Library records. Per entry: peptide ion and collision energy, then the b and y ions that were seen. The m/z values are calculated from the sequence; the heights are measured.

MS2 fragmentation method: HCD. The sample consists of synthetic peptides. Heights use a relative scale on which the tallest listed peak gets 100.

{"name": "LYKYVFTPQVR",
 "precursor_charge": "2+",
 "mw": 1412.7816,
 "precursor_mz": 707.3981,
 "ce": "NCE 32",
 "mz": [175.119, 274.187, 277.155, 402.246, 405.250, 499.299, 568.313, 569.324, 600.346, 650.856, 667.381, 747.415, 814.450, 846.483, 915.497, 1009.547, 1137.641, 1300.705],
 "rel": [25, 2, 10, 3, 8, 30, 33, 38, 26, 3, 11, 86, 3, 84, 2, 100, 19, 2],
 "ann": ["y1", "y2", "b2", "y3", "b3", "y4", "b4", "y9(2+)", "y5", "y10(2+)", "b5", "y6", "b6", "y7", "b7", "y8", "y9", "y10"]}

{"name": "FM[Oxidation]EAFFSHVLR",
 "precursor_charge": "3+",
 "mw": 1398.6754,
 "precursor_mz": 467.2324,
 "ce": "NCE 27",
 "mz": [175.119, 262.669, 288.203, 295.111, 306.185, 379.719, 387.271, 424.154, 453.253, 488.772, 495.191, 507.213, 524.330, 553.293, 556.747, 611.362, 626.811, 642.259, 758.431, 789.328, 905.499, 976.536, 1105.579],
 "rel": [19, 29, 29, 35, 23, 32, 47, 10, 55, 52, 14, 3, 49, 100, 1, 80, 60, 9, 59, 2, 33, 15, 2],
 "ann": ["y1", "y4(2+)", "y2", "b2", "y5(2+)", "y6(2+)", "y3", "b3", "y7(2+)", "y8(2+)", "b4", "b8(2+)", "y4", "y9(2+)", "b9(2+)", "y5", "y10(2+)", "b5", "y6", "b6", "y7", "y8", "y9"]}

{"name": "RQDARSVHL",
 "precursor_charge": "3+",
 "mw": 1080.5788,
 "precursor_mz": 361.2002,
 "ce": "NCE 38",
 "mz": [132.102, 200.601, 269.161, 285.167, 314.170, 341.703, 357.686, 368.229, 399.217, 400.194, 407.220, 455.261, 471.231, 475.749, 627.332, 714.364, 797.426, 813.433],
 "rel": [17, 1, 15, 22, 100, 4, 54, 3, 1, 96, 8, 2, 17, 2, 5, 2, 2, 4],
 "ann": ["y1", "b3(2+)", "y2", "b2", "b5(2+)", "y6(2+)", "b6(2+)", "y3", "y7(2+)", "b3", "b7(2+)", "y4", "b4", "b8(2+)", "b5", "b6", "y7", "b7"]}

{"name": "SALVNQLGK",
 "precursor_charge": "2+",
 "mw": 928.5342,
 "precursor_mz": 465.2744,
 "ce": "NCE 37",
 "mz": [147.113, 159.076, 204.134, 272.160, 317.218, 421.758, 445.277, 559.320, 658.388, 771.472, 842.509],
 "rel": [51, 81, 52, 35, 57, 12, 18, 100, 74, 31, 7],
 "ann": ["y1", "b2", "y2", "b3", "y3", "y8(2+)", "y4", "y5", "y6", "y7", "y8"]}

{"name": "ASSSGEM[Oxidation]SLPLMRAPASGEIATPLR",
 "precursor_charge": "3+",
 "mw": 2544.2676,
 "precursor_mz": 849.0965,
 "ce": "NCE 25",
 "mz": [159.076, 175.119, 246.108, 333.140, 385.256, 390.162, 486.303, 519.205, 556.309, 557.341, 591.828, 666.240, 669.878, 682.321, 717.839, 735.398, 753.272, 766.366, 791.940, 799.467, 801.884, 840.467, 845.400, 856.489, 866.356, 897.009, 938.432, 940.525, 943.521, 994.974, 1014.042, 1014.558, 1030.493, 1078.564, 1107.074, 1111.611, 1150.590, 1182.648, 1194.107, 1434.672],
 "rel": [3, 1, 1, 2, 2, 1, 2, 2, 5, 4, 1, 2, 8, 1, 4, 5, 2, 1, 3, 1, 1, 100, 1, 4, 6, 8, 1, 17, 4, 1, 12, 14, 1, 4, 10, 5, 5, 1, 2, 1],
 "ann": ["b2", "y1", "b3", "b4", "y3", "b5", "y4", "b6", "y11(2+)", "y5", "y12(2+)", "b7", "y13(2+)", "b13(2+)", "b14(2+)", "y14(2+)", "b8", "b15(2+)", "y15(2+)", "y7", "b16(2+)", "y16(2+)", "b17(2+)", "y8", "b9", "y17(2+)", "b19(2+)", "y18(2+)", "y9", "b20(2+)", "y19(2+)", "y10", "b21(2+)", "y20(2+)", "y21(2+)", "y11", "y22(2+)", "y12", "y23(2+)", "b14"]}

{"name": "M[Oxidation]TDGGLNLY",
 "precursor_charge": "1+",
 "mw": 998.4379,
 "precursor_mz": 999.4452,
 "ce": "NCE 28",
 "mz": [249.090, 295.165, 364.117, 409.208, 421.139, 478.160, 522.292, 591.244, 705.287, 818.371],
 "rel": [19, 4, 12, 5, 10, 36, 3, 35, 52, 100],
 "ann": ["b2", "y2", "b3", "y3", "b4", "b5", "y4", "b6", "b7", "b8"]}

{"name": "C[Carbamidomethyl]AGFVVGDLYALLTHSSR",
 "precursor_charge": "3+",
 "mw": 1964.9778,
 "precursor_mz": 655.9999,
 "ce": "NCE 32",
 "mz": [175.119, 232.075, 262.151, 289.096, 349.183, 407.233, 436.165, 442.751, 486.242, 524.283, 535.233, 580.825, 587.290, 634.302, 638.338, 666.849, 700.374, 716.383, 765.917, 806.350, 813.458, 867.962, 884.495, 919.434, 1047.558, 1160.642, 1275.669, 1332.691, 1431.759, 1530.828],
 "rel": [14, 60, 5, 100, 28, 6, 31, 11, 40, 18, 17, 19, 79, 10, 17, 50, 87, 58, 30, 15, 75, 10, 100, 9, 67, 18, 11, 60, 20, 6],
 "ann": ["y1", "b2", "y2", "b3", "y3", "y7(2+)", "b4", "y8(2+)", "y4", "y9(2+)", "b5", "y10(2+)", "y5", "b6", "y11(2+)", "y12(2+)", "y6", "y13(2+)", "y14(2+)", "b8", "y7", "y16(2+)", "y8", "b9", "y9", "y10", "y11", "y12", "y13", "y14"]}

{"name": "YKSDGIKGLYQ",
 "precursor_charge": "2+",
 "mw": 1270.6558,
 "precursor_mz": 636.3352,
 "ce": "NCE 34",
 "mz": [147.076, 292.166, 310.140, 379.198, 480.245, 481.769, 494.225, 551.246, 554.803, 563.301, 608.340, 664.330, 721.424, 778.446, 792.425, 849.446, 893.473, 962.531, 980.505, 1108.600, 1125.594],
 "rel": [100, 66, 65, 14, 5, 6, 12, 3, 31, 3, 53, 19, 5, 22, 8, 6, 16, 38, 91, 6, 16],
 "ann": ["y1", "b2", "y2", "b3", "y4", "b9(2+)", "b4", "b5", "y10(2+)", "b10(2+)", "y5", "b6", "y6", "y7", "b7", "b8", "y8", "b9", "y9", "y10", "b10"]}

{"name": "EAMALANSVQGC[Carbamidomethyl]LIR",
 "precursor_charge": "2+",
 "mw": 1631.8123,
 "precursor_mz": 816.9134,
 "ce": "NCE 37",
 "mz": [175.119, 201.087, 288.203, 332.127, 401.287, 403.165, 516.249, 561.318, 587.286, 618.339, 746.398, 752.392, 845.466, 932.498, 1046.541, 1117.578, 1230.662, 1301.699, 1432.740],
 "rel": [30, 50, 9, 36, 7, 16, 4, 6, 1, 33, 38, 1, 26, 42, 75, 100, 41, 20, 4],
 "ann": ["y1", "b2", "y2", "b3", "y3", "b4", "b5", "y4", "b6", "y5", "y6", "y14(2+)", "y7", "y8", "y9", "y10", "y11", "y12", "y13"]}

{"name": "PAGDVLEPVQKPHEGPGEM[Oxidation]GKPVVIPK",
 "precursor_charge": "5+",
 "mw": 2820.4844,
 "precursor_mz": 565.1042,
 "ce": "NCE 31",
 "mz": [147.113, 169.097, 226.119, 244.166, 326.723, 341.146, 357.250, 440.214, 456.318, 492.799, 553.298, 563.299, 605.998, 613.307, 634.358, 648.684, 652.439, 662.319, 662.868, 681.326, 681.707, 682.341, 714.058, 727.390, 757.072, 795.919, 844.445, 892.467, 908.493, 972.522],
 "rel": [9, 9, 9, 91, 5, 56, 7, 95, 2, 2, 57, 6, 2, 1, 6, 11, 19, 2, 9, 2, 11, 26, 100, 4, 6, 3, 18, 8, 4, 7],
 "ann": ["y1", "b2", "b3", "y2", "y6(2+)", "b4", "y3", "b5", "y4", "y9(2+)", "b6", "y16(3+)", "y17(3+)", "b18(3+)", "y12(2+)", "y18(3+)", "y6", "b19(3+)", "y13(2+)", "b20(3+)", "y19(3+)", "b7", "y20(3+)", "y14(2+)", "y21(3+)", "y15(2+)", "y16(2+)", "b26(3+)", "y17(2+)", "y18(2+)"]}

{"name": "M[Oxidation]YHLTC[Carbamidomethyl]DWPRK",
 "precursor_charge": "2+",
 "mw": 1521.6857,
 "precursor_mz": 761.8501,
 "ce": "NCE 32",
 "mz": [147.113, 400.267, 448.165, 561.249, 586.346, 606.801, 662.297, 688.332, 701.373, 861.404, 937.354, 962.451, 1075.535, 1212.594],
 "rel": [6, 28, 60, 20, 80, 72, 8, 14, 9, 27, 22, 100, 84, 28],
 "ann": ["y1", "y3", "b3", "b4", "y4", "y9(2+)", "b5", "y10(2+)", "y5", "y6", "b7", "y7", "y8", "y9"]}